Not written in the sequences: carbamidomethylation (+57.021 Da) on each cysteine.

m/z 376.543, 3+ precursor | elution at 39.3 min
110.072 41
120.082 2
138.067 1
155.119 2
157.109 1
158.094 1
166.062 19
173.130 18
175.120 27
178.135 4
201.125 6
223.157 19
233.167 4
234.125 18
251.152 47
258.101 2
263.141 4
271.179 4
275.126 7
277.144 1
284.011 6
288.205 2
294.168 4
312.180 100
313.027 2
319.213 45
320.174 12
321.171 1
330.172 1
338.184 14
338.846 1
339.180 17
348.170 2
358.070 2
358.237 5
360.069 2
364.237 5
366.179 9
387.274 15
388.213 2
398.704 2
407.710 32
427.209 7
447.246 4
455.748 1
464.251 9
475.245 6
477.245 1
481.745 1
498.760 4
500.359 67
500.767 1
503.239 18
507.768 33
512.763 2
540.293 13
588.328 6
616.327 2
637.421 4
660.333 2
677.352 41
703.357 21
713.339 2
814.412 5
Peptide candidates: {"LSIHHLDHR": 0.99}
Intensity explained: 66%
Cleavages seen: 8 of 8
Source protein: Protein kinase C-binding protein NELL2 (NELL2, Q99435)
Protein's organism: Homo sapiens
Peak assignments:
immonium H	110.072
y1-18	157.109
y1-17	158.094
a2	173.130
y1	175.120
b2	201.125
int. IH-28	223.157
int. IH	251.152
int. HH	275.126
y2-18	294.168
y2	312.180
int. SIH-18	320.174
y5-18^2	330.172
int. SIH	338.184
y8^3	338.846
y5^2	339.180
int. HLD	366.179
int. IHH	388.213
y6-18^2	398.704
y6^2	407.710
y3	427.209
y7^2	464.251
int. SIHH	475.245
y8-18^2	498.760
int. HHLD	503.239
y8^2	507.768
y4	540.293
b5	588.328
y5	677.352
y6	814.412

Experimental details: The sample is from Homo sapiens. Fragmentation by HCD.